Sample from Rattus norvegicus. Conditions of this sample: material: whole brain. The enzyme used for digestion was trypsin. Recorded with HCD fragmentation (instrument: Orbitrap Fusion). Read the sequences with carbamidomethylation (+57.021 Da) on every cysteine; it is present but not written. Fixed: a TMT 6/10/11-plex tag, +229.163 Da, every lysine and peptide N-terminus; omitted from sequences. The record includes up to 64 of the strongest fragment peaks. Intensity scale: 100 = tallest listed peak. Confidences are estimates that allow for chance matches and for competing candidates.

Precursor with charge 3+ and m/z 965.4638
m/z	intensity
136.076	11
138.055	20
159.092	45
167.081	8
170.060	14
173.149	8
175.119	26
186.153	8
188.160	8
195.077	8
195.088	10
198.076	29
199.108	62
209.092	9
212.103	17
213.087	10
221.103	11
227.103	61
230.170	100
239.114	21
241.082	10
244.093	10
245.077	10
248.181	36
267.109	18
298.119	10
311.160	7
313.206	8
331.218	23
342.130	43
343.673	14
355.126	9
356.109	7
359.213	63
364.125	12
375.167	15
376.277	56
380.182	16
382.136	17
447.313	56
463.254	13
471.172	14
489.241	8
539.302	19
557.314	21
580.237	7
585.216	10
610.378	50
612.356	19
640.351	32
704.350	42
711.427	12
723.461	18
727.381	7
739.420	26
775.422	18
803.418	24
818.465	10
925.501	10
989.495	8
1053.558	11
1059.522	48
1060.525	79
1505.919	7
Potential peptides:
- EPTM[+15.9949]VWQEDPEPEDENLYAK: 90%
Mods: oxidation on M4
Elemental formula: C122[13C]8H194N26[15N]2O44S
Theoretical neutral mass: 2893.3734 Da
Bond coverage: 9 of 19
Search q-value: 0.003
Protein: NADH dehydrogenase [ubiquinone] 1 beta subcomplex subunit 11, mitochondrial (Ndufb11, A6JZT7)
Residues: 48-67
Protein's organism: Rattus norvegicus
Order not shown by the fragments: P2-T3, Q7-N16
Fragment matches: imm Y (136.076), imm W (159.092), intact tag (230.170), a1 (331.218), internal EDP (342.130), b1 (359.213), y1 (376.277), y2 (447.313), internal EDPE (471.172), b3-H2O (539.302), b3 (557.314), internal PEDEN (585.216), y3 (610.378), b4-CH4SO (640.351), b4 (704.350), y4 (723.461), b5-CH4SO (739.420), a5 (775.422), b5 (803.418), b6-CH4SO (925.501), b6 (989.495), b7-CH4SO (1053.558)